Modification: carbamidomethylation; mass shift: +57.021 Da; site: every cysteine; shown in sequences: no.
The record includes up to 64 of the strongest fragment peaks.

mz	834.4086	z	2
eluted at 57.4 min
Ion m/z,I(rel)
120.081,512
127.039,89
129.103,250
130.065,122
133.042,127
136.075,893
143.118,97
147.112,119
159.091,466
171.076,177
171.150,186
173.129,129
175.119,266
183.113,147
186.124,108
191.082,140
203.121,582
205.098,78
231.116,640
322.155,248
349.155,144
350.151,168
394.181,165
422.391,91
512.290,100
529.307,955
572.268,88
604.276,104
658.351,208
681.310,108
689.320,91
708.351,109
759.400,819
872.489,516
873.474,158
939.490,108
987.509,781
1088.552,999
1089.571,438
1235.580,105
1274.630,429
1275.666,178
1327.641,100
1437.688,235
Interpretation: MVYWTDITEPSIGR [high]
Modified residues: none | Elemental formula: C75H114N18O23S | Theoretical neutral mass: 1666.8025 Da | Precursor error: +0.1 ppm | Explained intensity: 68% | Protein: Nidogen-1 (NID1, P14543)
Matched peaks: 136.075 = immonium Y | 159.091 = immonium W | 175.119 = y(1) | 203.121 = a(2) | 231.116 = b(2) | 322.155 = int(YW-CO) | 350.151 = int(YW) | 394.181 = b(3) | 512.290 = y(5)-NH3 | 529.307 = y(5) | 658.351 = y(6) | 681.310 = b(5) | 759.400 = y(7) | 872.489 = y(8) | 987.509 = y(9) | 1088.552 = y(10) | 1274.630 = y(11) | 1437.688 = y(12)

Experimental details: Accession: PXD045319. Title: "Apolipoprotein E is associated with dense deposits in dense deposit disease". The analysed material came from Homo sapiens. Digest: trypsin.